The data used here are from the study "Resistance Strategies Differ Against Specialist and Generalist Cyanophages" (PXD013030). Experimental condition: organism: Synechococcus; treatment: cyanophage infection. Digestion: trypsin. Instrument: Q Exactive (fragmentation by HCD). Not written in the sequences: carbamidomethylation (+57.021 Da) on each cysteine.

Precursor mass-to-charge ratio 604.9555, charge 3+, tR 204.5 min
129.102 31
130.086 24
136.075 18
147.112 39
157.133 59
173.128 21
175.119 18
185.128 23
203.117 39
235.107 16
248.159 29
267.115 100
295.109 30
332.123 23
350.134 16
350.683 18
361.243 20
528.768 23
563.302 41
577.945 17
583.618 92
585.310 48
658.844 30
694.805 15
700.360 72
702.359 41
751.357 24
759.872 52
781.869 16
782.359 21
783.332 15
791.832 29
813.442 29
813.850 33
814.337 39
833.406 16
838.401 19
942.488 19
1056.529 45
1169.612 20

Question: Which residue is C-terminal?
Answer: Lysine, i.e. K.

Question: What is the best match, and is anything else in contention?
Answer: M[Oxidation]FDSFLNELHSDITK (secure)

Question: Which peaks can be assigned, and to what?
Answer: 129.102: y1-H2O | 130.086: y1-NH3 | 147.112: y1 | 235.107: internal SF | 248.159: y2 | 267.115: a2 | 295.109: b2 | 332.123: internal FDS-H2O | 350.134: internal FDS | 350.683: y6(2+) | 361.243: y3 | 528.768: y9(2+) | 563.302: y5 | 583.618: prec-CH4SO(3+) | 585.310: y10(2+) | 658.844: y11(2+) | 700.360: y6 | 702.359: y12(2+) | 751.357: y13-NH3(2+) | 759.872: y13(2+) | 813.442: y7 | 833.406: y14(2+) | 942.488: y8 | 1056.529: y9 | 1169.612: y10

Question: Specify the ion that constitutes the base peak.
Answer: m/z 267.115, ion a2, the first 2 residues (MF), charge 1+, minus CO.

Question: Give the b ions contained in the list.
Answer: b2.

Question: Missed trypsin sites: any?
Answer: None were missed.

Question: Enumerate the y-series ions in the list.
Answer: y1, y2, y3, y5, y6, y7, y8, y9, y10, y11, y12, y13 and y14.